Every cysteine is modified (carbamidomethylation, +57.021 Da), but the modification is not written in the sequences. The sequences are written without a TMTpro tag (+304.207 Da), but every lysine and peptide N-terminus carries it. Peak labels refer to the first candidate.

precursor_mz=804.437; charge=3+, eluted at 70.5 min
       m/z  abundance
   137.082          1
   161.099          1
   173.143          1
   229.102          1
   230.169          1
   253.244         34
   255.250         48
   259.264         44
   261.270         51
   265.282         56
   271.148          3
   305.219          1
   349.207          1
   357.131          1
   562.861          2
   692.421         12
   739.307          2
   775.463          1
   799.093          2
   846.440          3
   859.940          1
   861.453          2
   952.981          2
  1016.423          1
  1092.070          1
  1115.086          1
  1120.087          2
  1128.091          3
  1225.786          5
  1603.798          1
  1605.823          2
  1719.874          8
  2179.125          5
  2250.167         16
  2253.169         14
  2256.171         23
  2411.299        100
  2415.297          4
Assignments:
- 692.421: y4+
- 562.861: y5++ +K
- 1225.786: y6+ +T
- 739.307: b3+ +CCN
- 1016.423: b5+ +NY
- 1719.874: b9+
- 2411.299: parent+
Interpretation: CCNNYAVTKPSGK
Match confidence: high
Close rivals: nothing close
Mods: only the fixed ones
Molecular formula: C85[13C]21H174N22[15N]6O30S2
Intensity explained: 28%
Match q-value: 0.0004
Order taken from the database: C1-N3, N4-Y5, A6-V7, P10-K13

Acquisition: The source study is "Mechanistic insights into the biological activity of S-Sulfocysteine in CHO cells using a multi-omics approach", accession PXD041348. Sample: Cricetulus griseus. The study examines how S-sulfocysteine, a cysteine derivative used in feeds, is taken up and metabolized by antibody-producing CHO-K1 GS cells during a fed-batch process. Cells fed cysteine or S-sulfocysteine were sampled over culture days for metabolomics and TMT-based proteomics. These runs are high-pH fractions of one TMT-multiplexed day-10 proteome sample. Experimental condition: run type: fraction series; strain: CHO-K1 GS; material: cells; extract: tryptic peptides, high pH reversed-phase fraction; fraction: fraction 4. The digest was prepared with trypsin. Tandem mass spectra were obtained on timsTOF Pro.